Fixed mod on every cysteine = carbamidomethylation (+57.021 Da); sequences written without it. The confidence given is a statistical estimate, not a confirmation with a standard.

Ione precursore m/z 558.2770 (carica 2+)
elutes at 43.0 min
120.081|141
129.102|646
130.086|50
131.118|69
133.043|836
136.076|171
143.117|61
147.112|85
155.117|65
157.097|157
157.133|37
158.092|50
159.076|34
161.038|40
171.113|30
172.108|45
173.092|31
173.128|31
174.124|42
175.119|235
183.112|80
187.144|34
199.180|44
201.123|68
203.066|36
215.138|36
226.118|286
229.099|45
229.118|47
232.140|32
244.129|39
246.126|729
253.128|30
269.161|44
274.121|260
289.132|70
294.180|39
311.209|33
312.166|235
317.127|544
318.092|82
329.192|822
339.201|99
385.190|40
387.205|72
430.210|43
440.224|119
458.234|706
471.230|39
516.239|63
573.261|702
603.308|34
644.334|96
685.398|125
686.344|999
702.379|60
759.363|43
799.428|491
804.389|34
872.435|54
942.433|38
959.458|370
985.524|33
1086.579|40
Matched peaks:
| m/z | ion |
|---|---|
| 129.10 | a2 |
| 133.04 | imm C(cam) |
| 157.10 | b2 |
| 158.09 | y1-NH3 |
| 175.12 | y1 |
| 201.12 | int(LD-CO) |
| 229.12 | int(LD) |
| 232.14 | y2 |
| 289.13 | a3 |
| 312.17 | y3-NH3 |
| 317.13 | b3 |
| 329.19 | y3 |
| 387.21 | int(CLL) |
| 430.21 | b4 |
| 440.22 | y4-H2O |
| 458.23 | y4 |
| 471.23 | y8-H2O^2+ |
| 573.26 | y5 |
| 686.34 | y6 |
| 799.43 | y7 |
| 942.43 | y8-NH3 |
| 959.46 | y8 |
Peptide call: GVCLLDEPGR (99%)
Modifications: only the fixed ones | Calculated monoisotopic mass: 1114.5441 Da | Precursor error: -4.2 ppm | Bonds covered: 8 of 9 | Protein: Disintegrin and metalloproteinase domain-containing protein 1b (Adam1b, Q8R534) | Residues: 390-399 | Species: Mus musculus | Residues whose order the peaks leave open: G1-V2
Apparently also in the isolation window: LCAATATILDKPEDR, charge 3, m/z 558.62; its peaks: b2 274.12, y4 516.24, y5 644.33, y6 759.36, y8 985.52, y9 1086.58

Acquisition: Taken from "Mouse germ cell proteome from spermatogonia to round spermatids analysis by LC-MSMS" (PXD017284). Species: Mus musculus. The sample: material: male germ cells; time: round spermatids; fraction: fraction 1. Digestion enzyme: trypsin. For these measurements the instrument was Q Exactive HF and fragmentation was done by HCD.